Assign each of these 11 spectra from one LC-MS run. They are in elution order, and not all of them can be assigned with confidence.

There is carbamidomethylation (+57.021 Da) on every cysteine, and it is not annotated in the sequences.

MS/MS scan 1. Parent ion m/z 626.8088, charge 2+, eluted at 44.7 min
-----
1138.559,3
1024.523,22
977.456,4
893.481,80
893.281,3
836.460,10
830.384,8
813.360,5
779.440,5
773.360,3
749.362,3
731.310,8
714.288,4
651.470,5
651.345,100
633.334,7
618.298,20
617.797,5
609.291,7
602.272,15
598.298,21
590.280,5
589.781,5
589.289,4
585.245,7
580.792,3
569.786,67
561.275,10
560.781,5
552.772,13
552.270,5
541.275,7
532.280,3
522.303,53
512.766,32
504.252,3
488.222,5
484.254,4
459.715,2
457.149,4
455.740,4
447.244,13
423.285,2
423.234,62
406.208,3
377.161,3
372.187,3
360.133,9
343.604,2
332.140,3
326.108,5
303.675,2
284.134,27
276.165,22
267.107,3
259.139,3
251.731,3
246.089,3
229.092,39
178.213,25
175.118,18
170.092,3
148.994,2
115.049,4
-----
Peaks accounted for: 115.049 b2, 175.118 y1, 229.092 b3, 246.089 int(NM), 259.139 y2-NH3, 276.165 y2, 332.140 a4, 360.133 b4, 372.187 int(K(gg)E), 406.208 y3-NH3, 423.234 y3, 447.244 y6^2, 504.252 y7-NH3^2, 512.766 y7^2, 522.303 y4, 560.781 y8-H2O^2, 561.275 y8-NH3^2, 569.786 y8^2, 585.245 b5-NH3, 589.289 y9-H2O^2, 589.781 y9-NH3^2, 590.280 y9-NH3^2 M+1, 598.298 y9^2, 602.272 b5, 617.797 precursor-H2O^2, 618.298 precursor-NH3^2, 633.334 y5-H2O, 651.345 y5, 714.288 b6-NH3, 731.310 b6, 813.360 b7-NH3, 830.384 b7, 893.481 y6, 977.456 b8, 1024.523 y7, 1138.559 y8
Candidates: {"GGNMK(gg)EVFTR": "firm"}
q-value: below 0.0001

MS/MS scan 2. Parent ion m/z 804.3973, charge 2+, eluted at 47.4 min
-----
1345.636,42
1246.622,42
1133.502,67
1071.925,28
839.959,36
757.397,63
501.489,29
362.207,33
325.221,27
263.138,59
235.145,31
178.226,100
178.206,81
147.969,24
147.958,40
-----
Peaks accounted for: 235.145 a2, 263.138 b2, 362.207 b3, 757.397 y5, 1133.502 y8, 1345.636 y10
Candidates: {"YVVLCESPQDK(gg)R": "good"}
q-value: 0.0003

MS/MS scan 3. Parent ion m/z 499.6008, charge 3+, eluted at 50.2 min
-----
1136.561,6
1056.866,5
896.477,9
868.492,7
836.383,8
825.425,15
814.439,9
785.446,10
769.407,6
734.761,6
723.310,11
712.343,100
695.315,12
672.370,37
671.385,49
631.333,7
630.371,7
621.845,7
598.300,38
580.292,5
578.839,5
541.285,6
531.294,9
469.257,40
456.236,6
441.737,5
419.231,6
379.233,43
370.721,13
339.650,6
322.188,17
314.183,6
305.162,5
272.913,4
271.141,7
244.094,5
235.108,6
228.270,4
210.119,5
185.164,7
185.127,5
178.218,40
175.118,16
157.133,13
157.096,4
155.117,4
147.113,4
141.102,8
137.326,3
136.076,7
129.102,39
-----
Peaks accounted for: 157.133 int(AI-CO), 175.118 y1, 185.127 int(AI), 244.094 int(NE), 305.162 y2-NH3, 314.183 int(K(gg)A), 322.188 y2, 441.737 b7-NH3^2, 469.257 y3, 580.292 y4-H2O, 598.300 y4, 672.370 b5, 695.315 y5-NH3, 712.343 y5, 785.446 b6, 825.425 y6
Candidates: {"KTEK(gg)AINEFFR": "good"}
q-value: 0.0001

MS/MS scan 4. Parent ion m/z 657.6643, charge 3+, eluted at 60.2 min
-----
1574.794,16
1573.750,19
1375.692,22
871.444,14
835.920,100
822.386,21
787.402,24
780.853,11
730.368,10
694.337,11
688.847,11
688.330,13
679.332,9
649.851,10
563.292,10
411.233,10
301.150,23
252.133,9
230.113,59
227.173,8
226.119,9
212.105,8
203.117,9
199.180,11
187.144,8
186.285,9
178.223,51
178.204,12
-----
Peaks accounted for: 212.105 b2-H2O, 230.113 b2, 301.150 b3, 563.292 y4, 679.332 y10-H2O^2, 688.330 y10^2, 694.337 y5, 787.402 y12^2, 822.386 y6, 835.920 y13^2, 871.444 y14^2, 1375.692 y10, 1573.750 y12
Candidates: {"TQAPPTPDK(gg)VQMTWTR": "good"}
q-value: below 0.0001

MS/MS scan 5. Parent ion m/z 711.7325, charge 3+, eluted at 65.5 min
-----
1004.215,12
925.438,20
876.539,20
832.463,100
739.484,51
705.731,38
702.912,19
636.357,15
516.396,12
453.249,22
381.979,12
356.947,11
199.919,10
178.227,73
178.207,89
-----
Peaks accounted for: 453.249 b3-NH3, 705.731 precursor-H2O^3, 739.484 y6, 832.463 y14^2, 876.539 y7
Candidates: {"QVK(gg)PYVEEGLHPQIIIR": "tentative"}

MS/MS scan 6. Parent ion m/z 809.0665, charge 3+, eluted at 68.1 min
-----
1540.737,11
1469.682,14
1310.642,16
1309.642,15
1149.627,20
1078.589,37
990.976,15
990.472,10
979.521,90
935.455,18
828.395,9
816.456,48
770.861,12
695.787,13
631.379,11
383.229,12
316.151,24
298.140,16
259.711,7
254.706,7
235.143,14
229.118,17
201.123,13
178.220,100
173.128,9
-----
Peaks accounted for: 201.123 a2, 229.118 b2, 298.140 b3-H2O, 316.151 b3, 631.379 y4, 770.861 y12^2, 816.456 y6, 979.521 y7, 990.472 y16-NH3^2, 990.976 y16-NH3^2 M+1, 1078.589 y8, 1149.627 y9, 1309.642 y10, 1310.642 y10 M+1, 1469.682 y11, 1540.737 y12
Candidates: {"LDSLQTLNACCAVYGQK(gg)ELK": "firm"}
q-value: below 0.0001

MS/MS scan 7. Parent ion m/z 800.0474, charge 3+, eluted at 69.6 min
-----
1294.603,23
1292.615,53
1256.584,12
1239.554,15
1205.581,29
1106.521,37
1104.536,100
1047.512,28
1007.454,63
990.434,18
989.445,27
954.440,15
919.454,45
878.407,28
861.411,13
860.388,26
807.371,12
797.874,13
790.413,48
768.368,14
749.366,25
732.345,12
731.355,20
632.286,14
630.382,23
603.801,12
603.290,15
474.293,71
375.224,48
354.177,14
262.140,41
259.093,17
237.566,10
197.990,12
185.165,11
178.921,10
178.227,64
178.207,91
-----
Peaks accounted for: 259.093 int(EE), 262.140 y2, 354.177 b2-H2O, 375.224 y3, 474.293 y4, 603.290 y11^2, 630.382 y6, 632.286 b4-H2O, 731.355 b5-H2O, 732.345 b5-NH3, 749.366 b5, 790.413 y7, 878.407 b6, 919.454 y8, 989.445 b7-H2O, 1007.454 b7, 1047.512 y9, 1104.536 y10, 1106.521 b8, 1205.581 y11, 1292.615 y12, 1294.603 b10
Candidates: {"EK(gg)MFVEEVSTGQECGVVLDK": "firm"}
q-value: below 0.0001

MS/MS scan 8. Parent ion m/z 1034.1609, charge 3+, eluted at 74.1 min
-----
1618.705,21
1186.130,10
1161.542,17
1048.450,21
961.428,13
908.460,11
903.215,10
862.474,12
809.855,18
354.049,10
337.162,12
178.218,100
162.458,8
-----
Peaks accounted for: 337.162 b3, 809.855 y14^2, 862.474 b8, 961.428 y8, 1048.450 y9, 1161.542 y10, 1618.705 y14
Candidates: {"AQHLADILSSK(gg)GFPAECISGNMNQNQR": "tentative"}

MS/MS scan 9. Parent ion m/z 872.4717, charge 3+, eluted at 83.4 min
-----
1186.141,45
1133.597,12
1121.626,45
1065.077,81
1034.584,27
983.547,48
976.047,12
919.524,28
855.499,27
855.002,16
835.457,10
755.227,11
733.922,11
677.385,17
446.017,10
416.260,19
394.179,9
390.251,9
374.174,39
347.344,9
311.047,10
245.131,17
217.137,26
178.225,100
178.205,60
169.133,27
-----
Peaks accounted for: 217.137 a2, 245.131 b2, 374.174 b3, 416.260 y4, 677.385 y12^2, 733.922 y13^2, 855.002 y14^2, 855.499 y14^2 M+1, 919.524 y15^2, 983.547 y16^2, 1034.584 y10, 1065.077 y17^2, 1121.626 y18^2, 1186.141 y19^2
Candidates: {"LMEIYQEK(gg)LYRPPPVLDALGR": "firm"}
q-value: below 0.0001

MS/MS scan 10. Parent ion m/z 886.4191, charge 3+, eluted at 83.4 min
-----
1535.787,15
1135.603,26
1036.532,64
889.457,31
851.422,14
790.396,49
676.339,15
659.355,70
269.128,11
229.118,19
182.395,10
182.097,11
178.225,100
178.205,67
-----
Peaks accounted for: 229.118 b2, 659.355 y6, 790.396 y7, 889.457 y8, 1036.532 y9, 1135.603 y10
Candidates: {"LDECEEAFQGTK(gg)VFVMPNGMLK": "good"}
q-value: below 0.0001

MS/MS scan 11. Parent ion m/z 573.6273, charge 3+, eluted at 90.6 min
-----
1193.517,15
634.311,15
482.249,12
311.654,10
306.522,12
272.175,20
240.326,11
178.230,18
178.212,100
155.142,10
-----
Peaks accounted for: 272.175 a2, 482.249 y6^2, 634.311 y4, 1193.517 y8
Candidates: {"LWLLDDSK(gg)SWWR": "good"}
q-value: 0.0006

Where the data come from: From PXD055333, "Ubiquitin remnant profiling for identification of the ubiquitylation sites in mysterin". Taxonomy: Homo sapiens. Sample details: strain: HEK293T; material: cells; genotype: mysterin RING finger mutant (H4014N) overexpression; extract: K-ε-GG ubiquitin remnant peptide enrichment. The digesting enzyme was trypsin. Mass spectrometer: Orbitrap Fusion Lumos. Fragmentation method: HCD.